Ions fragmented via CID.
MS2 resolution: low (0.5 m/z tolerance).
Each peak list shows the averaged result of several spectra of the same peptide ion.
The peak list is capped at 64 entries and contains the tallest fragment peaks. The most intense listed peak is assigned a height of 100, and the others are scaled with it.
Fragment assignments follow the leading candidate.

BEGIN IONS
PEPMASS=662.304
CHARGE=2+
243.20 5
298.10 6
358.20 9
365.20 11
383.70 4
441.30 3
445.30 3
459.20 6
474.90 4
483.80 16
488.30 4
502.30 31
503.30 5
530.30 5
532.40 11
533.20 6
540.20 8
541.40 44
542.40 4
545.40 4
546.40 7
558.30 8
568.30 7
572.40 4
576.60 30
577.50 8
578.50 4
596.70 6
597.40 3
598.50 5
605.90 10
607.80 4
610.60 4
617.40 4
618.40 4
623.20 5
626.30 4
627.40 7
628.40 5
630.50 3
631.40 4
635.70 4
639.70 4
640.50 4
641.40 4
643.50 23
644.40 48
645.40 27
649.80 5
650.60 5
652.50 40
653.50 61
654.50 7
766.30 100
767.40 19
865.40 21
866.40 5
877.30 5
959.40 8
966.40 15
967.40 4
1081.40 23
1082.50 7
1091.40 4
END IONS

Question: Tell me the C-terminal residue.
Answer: Arginine, i.e. R.

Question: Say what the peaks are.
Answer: 365.20 [y3]; 502.30 [y4]; 766.30 [y6]; 383.70 [y6++]; 865.40 [y7]; 966.40 [y8]; 483.80 [y8++]; 1081.40 [y9]; 541.40 [y9++]; 605.90 [y10++]; 243.20 [b2]; 358.20 [b3]; 459.20 [b4]; 558.30 [b5]; 959.40 [b8]; 532.40 [y9-H2O++]; 441.30 [b4-H2O]; 540.20 [b5-H2O]; 641.40 [b6-H2O]; 530.30 [a5]; 653.50 [prec-H2O++]; 503.30 [y4 isotope]; 767.40 [y6 isotope]; 866.40 [y7 isotope]; 967.40 [y8 isotope]; 1082.50 [y9 isotope]

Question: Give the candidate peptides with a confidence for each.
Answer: LEDTVTYHCSR
Estimated probability: 99%
Other possibilities: -

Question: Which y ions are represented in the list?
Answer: y3, y4, y6, y7, y8, y9 and y10.

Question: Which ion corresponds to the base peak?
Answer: m/z 766.30 is y6: the last 6 residues (TYHCSR), charge 1+.

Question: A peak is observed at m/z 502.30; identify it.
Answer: The peak at m/z 502.30 is assigned to y4, which represents the last 4 residues (HCSR), charge 1+.

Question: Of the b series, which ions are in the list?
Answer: b2, b3, b4, b5 and b8.